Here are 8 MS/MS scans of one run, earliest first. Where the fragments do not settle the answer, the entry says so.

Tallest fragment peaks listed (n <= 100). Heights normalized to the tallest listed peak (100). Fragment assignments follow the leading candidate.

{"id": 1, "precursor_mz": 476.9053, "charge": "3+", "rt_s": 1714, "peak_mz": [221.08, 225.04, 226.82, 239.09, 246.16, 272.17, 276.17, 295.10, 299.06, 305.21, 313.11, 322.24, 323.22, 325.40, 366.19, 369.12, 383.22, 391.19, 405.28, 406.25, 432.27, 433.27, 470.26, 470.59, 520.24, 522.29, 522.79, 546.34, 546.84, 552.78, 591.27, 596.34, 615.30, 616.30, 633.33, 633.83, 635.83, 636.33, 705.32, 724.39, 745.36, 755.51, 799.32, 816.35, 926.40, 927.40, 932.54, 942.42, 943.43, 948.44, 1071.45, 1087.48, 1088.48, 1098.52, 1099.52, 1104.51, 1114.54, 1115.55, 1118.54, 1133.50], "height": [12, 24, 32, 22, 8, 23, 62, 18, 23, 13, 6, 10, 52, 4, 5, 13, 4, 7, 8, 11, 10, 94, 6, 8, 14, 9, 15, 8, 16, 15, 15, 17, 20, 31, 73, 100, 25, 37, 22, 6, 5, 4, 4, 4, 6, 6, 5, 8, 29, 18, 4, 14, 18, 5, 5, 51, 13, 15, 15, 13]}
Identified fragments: 276.17 = y2 +TR, 391.19 = y3 +D, 520.24 = y4 +E, 591.27 = y5 +A, 705.32 = y6 +N, 433.27 = b1 +[+304.2071]-Q, 596.34 = b2 +Y, 724.39 = b3 +Q, 816.35 = y7-NH3, 405.28 = a1, 305.21 = whole tag
Suggested sequence: [+304.2071]-QYQNAEDTR
Conf.: 99%
Competing matches: n/a
Mods: a TMTpro tag on the N-terminus
Mass error: -1.7 ppm
Bonds covered: 7 of 8
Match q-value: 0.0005
Measured neutral mass: 1427.694 Da
Order not fixed by the main ion series: T8-R9

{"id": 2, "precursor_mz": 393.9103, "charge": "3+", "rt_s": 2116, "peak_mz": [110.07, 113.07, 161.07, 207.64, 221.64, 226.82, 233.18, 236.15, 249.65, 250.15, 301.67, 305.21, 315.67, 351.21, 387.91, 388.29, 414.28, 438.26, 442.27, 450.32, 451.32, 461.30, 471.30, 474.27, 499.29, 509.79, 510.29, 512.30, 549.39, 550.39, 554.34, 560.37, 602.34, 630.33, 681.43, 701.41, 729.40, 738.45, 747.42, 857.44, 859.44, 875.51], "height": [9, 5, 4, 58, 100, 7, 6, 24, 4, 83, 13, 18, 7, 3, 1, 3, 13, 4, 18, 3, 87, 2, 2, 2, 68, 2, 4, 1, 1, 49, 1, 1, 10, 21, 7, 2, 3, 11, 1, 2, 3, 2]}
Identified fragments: 451.32 = y1 +K[+304.2071], 550.39 = y2 +V, 681.43 = y3 +M, 499.29 = b4, 630.33 = b5 +M, 729.40 = b6 +V, 471.30 = a4, 602.34 = a5, 701.41 = a6, 387.91 = p-H2O³⁺, 305.21 = whole tag
Suggested sequence: [+42.0106]-MVLLMVK[+304.2071]
Conf.: 50%
Competing matches: [+42.0106]-MVLLVMK[+304.2071], 25%
Measured neutral mass: 1178.709 Da

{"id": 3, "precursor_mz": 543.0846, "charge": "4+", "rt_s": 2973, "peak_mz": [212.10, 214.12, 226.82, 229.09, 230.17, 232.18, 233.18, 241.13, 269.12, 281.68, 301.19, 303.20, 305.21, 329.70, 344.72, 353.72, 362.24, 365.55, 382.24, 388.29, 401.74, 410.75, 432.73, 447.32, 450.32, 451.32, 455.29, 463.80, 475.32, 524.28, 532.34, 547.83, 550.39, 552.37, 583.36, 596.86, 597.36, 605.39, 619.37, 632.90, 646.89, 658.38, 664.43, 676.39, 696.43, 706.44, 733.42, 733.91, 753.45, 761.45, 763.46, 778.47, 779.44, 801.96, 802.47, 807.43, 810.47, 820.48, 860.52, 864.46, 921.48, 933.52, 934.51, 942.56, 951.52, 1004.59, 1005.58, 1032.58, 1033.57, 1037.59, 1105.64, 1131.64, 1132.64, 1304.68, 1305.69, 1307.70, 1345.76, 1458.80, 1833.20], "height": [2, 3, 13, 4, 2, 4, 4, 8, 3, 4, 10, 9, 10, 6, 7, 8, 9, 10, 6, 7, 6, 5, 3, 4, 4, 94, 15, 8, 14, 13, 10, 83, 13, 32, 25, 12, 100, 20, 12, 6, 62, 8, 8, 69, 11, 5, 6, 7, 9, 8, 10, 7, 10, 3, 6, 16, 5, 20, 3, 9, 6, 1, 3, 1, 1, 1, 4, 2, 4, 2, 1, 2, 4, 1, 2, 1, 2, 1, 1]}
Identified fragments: 451.32 = y1 +K[+304.2071], 550.39 = y2 +V, 664.43 = y3 +N, 778.47 = y4 +N, 362.24 = b1 +[+304.2071]-G, 455.29 = b3²⁺ +K[+304.2071]D, 547.83 = b5²⁺ +QG, 597.36 = b6²⁺ +V, 646.89 = b7²⁺ +V, 696.43 = b8²⁺ +V, 753.45 = b9²⁺ +N, 810.47 = b10²⁺ +N, 761.45 = y4-NH3, 860.52 = y5-NH3, 801.96 = b10-NH3²⁺, 214.12 = int. VN, 229.09 = int. NN, 676.39 = int. K[+304.2071]DQ, 733.42 = int. K[+304.2071]DQG, 305.21 = whole tag
Suggested sequence: [+304.2071]-GK[+304.2071]DQGVVVNNVK[+304.2071]
Conf.: 99%
Competing matches: n/a
Mods: a TMTpro tag on the N-terminus, a TMTpro tag on K2 and a TMTpro tag on K12
Mass error: -0.3 ppm
Bonds covered: 9 of 11
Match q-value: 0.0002
Measured neutral mass: 2168.309 Da
Order not fixed by the main ion series: K2-D3, Q4-G5

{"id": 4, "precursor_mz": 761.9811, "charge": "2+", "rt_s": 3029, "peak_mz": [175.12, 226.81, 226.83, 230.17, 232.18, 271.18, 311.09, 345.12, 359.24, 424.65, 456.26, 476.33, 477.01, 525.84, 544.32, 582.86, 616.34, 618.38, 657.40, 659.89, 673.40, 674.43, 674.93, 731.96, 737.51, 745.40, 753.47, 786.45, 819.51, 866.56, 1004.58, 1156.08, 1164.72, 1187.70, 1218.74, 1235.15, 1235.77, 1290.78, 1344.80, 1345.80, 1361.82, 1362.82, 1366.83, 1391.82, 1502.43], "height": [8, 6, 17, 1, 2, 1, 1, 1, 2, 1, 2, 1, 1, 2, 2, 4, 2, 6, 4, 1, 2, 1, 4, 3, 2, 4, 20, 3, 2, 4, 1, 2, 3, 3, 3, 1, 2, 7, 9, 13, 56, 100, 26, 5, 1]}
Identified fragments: 175.12 = y1 +R, 359.24 = y3 +AI, 544.32 = y5 +AN, 657.40 = y6 +L, 786.45 = y7 +E, 737.51 = b1 +[+304.2071]-K[+304.2071], 866.56 = b2 +E, 525.84 = b4²⁺ +LA, 1164.72 = b5 +N, 582.86 = b5²⁺, 1235.77 = b6 +A, 618.38 = b6²⁺, 674.93 = b7²⁺ +I, 271.18 = y2-NH3, 456.26 = y4-NH3, 1218.74 = b6-NH3, 753.47 = p-NH3²⁺
Suggested sequence: [+304.2071]-K[+304.2071]ELANAIR
Conf.: 99%
Competing matches: n/a
Mods: a TMTpro tag on the N-terminus and a TMTpro tag on K1
Mass error: -0.8 ppm
Bonds covered: 7 of 7
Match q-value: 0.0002
Measured neutral mass: 1521.948 Da
Order not fixed by the main ion series: none

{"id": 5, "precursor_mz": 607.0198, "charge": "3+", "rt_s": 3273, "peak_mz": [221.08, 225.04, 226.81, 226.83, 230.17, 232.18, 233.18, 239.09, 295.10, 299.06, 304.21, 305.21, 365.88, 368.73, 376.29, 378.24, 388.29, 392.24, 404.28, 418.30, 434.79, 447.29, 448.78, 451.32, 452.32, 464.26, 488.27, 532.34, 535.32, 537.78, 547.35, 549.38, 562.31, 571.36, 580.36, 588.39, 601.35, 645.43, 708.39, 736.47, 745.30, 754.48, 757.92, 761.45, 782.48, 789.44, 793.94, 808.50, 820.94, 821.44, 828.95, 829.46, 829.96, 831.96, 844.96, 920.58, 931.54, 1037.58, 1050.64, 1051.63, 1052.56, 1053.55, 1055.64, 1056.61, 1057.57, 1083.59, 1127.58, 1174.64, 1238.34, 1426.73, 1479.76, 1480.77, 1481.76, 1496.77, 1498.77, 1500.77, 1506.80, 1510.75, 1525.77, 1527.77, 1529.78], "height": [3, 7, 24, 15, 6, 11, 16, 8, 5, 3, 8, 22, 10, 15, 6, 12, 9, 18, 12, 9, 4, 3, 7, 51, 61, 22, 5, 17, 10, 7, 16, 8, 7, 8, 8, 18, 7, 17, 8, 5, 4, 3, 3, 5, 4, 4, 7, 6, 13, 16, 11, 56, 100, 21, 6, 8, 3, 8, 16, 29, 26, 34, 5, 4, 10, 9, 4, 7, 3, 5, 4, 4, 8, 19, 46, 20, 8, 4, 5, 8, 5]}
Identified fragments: 304.21 = y2²⁺ +K[+304.2071]R, 736.47 = y3 +E, 368.73 = y3²⁺, 1037.58 = y5 +WD, 1174.64 = y6 +H, 708.39 = y8²⁺ +QL, 404.28 = b1 +[+304.2071]-V, 532.34 = b2 +Q, 645.43 = b3 +L, 782.48 = b4 +H, 1083.59 = b6 +WD, 376.29 = a1, 601.35 = p-NH3³⁺, 305.21 = whole tag
Suggested sequence: [+304.2071]-VQLHWDEK[+304.2071]R
Conf.: 90%
Competing matches: n/a
Mods: a TMTpro tag on the N-terminus and a TMTpro tag on K8
Mass error: -1.2 ppm
Bonds covered: 6 of 8
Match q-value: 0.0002
Measured neutral mass: 1818.038 Da
Order not fixed by the main ion series: W5-D6, K8-R9

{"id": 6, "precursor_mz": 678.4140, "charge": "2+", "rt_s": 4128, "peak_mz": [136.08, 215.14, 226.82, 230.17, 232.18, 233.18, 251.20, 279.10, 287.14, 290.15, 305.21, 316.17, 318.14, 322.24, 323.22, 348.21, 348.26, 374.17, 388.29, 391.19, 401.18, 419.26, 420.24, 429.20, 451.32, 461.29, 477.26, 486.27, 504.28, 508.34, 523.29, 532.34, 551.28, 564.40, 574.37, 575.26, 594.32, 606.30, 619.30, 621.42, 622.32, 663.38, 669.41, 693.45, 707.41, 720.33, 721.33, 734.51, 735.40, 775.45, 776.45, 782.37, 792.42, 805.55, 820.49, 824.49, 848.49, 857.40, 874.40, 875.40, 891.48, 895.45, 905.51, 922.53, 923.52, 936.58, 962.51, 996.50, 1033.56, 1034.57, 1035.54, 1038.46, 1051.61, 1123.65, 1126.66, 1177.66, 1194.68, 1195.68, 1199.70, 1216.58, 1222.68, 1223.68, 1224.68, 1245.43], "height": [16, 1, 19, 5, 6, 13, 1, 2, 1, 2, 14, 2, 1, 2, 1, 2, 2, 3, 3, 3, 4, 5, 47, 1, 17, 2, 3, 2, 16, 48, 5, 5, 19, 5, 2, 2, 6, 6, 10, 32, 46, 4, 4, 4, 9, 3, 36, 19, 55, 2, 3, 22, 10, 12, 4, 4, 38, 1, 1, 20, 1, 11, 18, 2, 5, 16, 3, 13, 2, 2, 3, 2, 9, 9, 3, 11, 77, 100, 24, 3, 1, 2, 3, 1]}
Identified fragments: 451.32 = y1 +K[+304.2071], 508.34 = y2 +G, 621.42 = y3 +L, 734.51 = y4 +L, 805.55 = y5 +A, 936.58 = y6 +M, 420.24 = b1 +[+304.2071]-D, 551.28 = b2 +M, 622.32 = b3 +A, 735.40 = b4 +L, 848.49 = b5 +L, 905.51 = b6 +G, 523.29 = a2, 594.32 = a3, 707.41 = a4, 820.49 = a5, 669.41 = p-H2O²⁺, 316.17 = int. MAL, 305.21 = whole tag
Suggested sequence: [+304.2071]-DMALLGK[+304.2071]
Conf.: 99%
Competing matches: n/a
Mods: a TMTpro tag on the N-terminus and a TMTpro tag on K7
Mass error: -0.4 ppm
Bonds covered: 6 of 6
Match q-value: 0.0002
Measured neutral mass: 1354.813 Da
Order not fixed by the main ion series: none
Probable co-eluting peptide: [+304.2071]-DGEDPGYTLYDLSER/3 at m/z 678.66, with 391.19 = y3, 477.26 = b2, 504.28 = y4, 606.30 = b3, 619.30 = y5, 721.33 = b4, 782.37 = y6, 875.40 = b6, 895.45 = y7, 996.50 = y8, 1038.46 = b7, 1216.58 = y10

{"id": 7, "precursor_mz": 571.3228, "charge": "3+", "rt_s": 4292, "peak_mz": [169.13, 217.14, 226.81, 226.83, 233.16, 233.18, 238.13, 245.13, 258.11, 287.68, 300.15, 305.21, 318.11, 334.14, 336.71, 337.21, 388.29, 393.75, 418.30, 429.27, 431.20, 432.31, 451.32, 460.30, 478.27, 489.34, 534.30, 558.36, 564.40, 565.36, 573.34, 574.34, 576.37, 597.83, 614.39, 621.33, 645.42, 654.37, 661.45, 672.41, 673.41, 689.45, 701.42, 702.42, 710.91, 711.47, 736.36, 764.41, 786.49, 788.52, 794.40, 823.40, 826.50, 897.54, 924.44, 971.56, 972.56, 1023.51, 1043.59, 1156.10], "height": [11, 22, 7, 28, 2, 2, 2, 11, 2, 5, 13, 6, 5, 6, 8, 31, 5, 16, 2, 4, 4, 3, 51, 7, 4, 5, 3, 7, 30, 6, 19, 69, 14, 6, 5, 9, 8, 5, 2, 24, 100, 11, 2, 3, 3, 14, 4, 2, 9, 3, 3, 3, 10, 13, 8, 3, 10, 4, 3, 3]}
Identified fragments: 534.30 = y4, 621.33 = y5 +S, 736.36 = y6 +D, 823.40 = y7 +S, 924.44 = y8 +T, 1023.51 = y9 +V, 489.34 = b2 +[+304.2071]-AL, 576.37 = b3 +S, 689.45 = b4 +I, 788.52 = b5 +V, 558.36 = b3-H2O, 661.45 = a4, 305.21 = whole tag
Suggested sequence: [+304.2071]-ALSIVTSDSPVYR
Conf.: 90%
Competing matches: n/a
Mods: a TMTpro tag on the N-terminus
Mass error: -0.7 ppm
Bonds covered: 8 of 12
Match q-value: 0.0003
Measured neutral mass: 1710.947 Da
Order not fixed by the main ion series: A1-L2, P10-R13

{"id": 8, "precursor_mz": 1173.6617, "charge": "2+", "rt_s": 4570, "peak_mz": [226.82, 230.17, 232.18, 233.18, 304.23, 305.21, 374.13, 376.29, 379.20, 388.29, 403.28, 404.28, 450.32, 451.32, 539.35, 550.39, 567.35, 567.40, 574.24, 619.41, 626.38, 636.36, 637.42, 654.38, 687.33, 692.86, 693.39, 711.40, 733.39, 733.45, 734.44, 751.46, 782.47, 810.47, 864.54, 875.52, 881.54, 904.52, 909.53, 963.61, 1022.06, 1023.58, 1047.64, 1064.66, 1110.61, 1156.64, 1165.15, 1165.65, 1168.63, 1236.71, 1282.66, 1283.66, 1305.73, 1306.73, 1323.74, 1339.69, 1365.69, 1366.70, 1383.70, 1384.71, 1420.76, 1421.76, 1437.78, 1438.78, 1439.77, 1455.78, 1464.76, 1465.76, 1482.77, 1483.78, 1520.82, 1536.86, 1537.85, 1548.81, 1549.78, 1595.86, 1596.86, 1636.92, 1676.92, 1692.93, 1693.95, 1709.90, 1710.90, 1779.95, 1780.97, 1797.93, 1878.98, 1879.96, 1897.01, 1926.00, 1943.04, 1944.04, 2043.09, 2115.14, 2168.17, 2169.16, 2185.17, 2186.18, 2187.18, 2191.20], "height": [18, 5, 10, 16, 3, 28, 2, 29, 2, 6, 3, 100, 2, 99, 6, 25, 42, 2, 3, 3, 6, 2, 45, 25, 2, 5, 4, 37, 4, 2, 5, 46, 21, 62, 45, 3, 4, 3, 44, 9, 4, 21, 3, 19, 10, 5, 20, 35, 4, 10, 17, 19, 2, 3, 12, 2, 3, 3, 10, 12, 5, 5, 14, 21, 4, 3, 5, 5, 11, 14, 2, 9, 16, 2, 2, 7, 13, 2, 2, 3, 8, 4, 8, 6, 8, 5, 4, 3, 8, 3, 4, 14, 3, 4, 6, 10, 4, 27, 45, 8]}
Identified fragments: 451.32 = y1 +K[+304.2071], 550.39 = y2 +V, 637.42 = y3 +S, 751.46 = y4 +N, 864.54 = y5 +L, 963.61 = y6 +V, 1064.66 = y7 +T, 1236.71 = y9 +GD, 1323.74 = y10 +S, 1437.78 = y11 +N, 1536.86 = y12 +V, 1692.93 = y14 +GV, 1943.04 = y16 +YS, 404.28 = b1 +[+304.2071]-V, 567.35 = b2 +Y, 654.38 = b3 +S, 711.40 = b4 +G, 810.47 = b5 +V, 909.53 = b6 +V, 1023.58 = b7 +N, 1110.61 = b8 +S, 1282.66 = b10 +GD, 1383.70 = b11 +T, 1482.77 = b12 +V, 1595.86 = b13 +L, 1709.90 = b14 +N, 619.41 = y3-H2O, 733.45 = y4-H2O, 734.44 = y4-NH3, 1047.64 = y7-NH3, 1305.73 = y10-H2O, 1420.76 = y11-NH3, 1926.00 = y16-NH3, 636.36 = b3-H2O, 693.39 = b4-H2O, 1365.69 = b11-H2O, 1464.76 = b12-H2O, 1878.98 = b16-NH3, 376.29 = a1, 539.35 = a2, 626.38 = a3, 782.47 = a5, 881.54 = a6, 1165.15 = p-NH3²⁺, 374.13 = int. NSGD, 305.21 = whole tag, 1165.65 = p-NH3²⁺+i, 1283.66 = b10+i, 1306.73 = y10-H2O+i, 1366.70 = b11-H2O+i, 1384.71 = b11+i, 1421.76 = y11-NH3+i, 1438.78 = y11+i, 1465.76 = b12-H2O+i, 1483.78 = b12+i, 1537.85 = y12+i, 1596.86 = b13+i, 1710.90 = b14+i
Suggested sequence: [+304.2071]-VYSGVVNSGDTVLNSVK[+304.2071]
Conf.: 99%
Competing matches: n/a
Mods: a TMTpro tag on the N-terminus and a TMTpro tag on K17
Mass error: +0.0 ppm
Bonds covered: 15 of 16
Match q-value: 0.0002
Measured neutral mass: 2345.309 Da
Order not fixed by the main ion series: G9-D10

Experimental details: The proteins underwent trypsin digestion. Tandem mass spectra were obtained on Orbitrap Fusion Lumos.